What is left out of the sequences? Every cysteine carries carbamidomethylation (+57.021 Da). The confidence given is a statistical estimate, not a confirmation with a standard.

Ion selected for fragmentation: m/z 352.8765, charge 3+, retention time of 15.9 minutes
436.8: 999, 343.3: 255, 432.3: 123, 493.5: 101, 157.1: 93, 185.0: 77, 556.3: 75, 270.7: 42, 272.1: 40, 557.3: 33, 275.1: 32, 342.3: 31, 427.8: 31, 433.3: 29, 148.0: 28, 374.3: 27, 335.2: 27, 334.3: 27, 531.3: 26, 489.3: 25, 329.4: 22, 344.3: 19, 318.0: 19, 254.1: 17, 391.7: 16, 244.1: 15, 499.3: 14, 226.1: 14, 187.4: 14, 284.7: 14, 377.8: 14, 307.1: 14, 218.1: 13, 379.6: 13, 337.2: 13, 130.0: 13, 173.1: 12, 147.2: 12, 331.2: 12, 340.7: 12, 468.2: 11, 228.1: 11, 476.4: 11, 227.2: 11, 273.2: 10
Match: ALNRLDVAGK (0.99)
Mods: none
Theoretical neutral mass: 1055.6087 Da
Matched intensity: 56%
Protein match: ATP synthase epsilon chain (atpC, P37812)
Measured neutral mass: 1055.608 Da
Ion assignments: 157.1 a2, 185.0 b2, 275.1 y3, 342.3 b6^2, 374.3 y4, 436.8 y8^2, 489.3 y5, 493.5 y9^2

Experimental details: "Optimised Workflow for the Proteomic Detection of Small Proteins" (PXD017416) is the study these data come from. Species sampled: Bacillus subtilis subsp. subtilis str. 168. Experimental condition: strain: 168 trp+; material: cells (intracellular proteins); extract: Lys-C digest; method: LTQ Orbitrap Elite, CID. For these spectra the fragmentation method was CID. Fragments were measured at unit resolution, so match them within 0.5 m/z.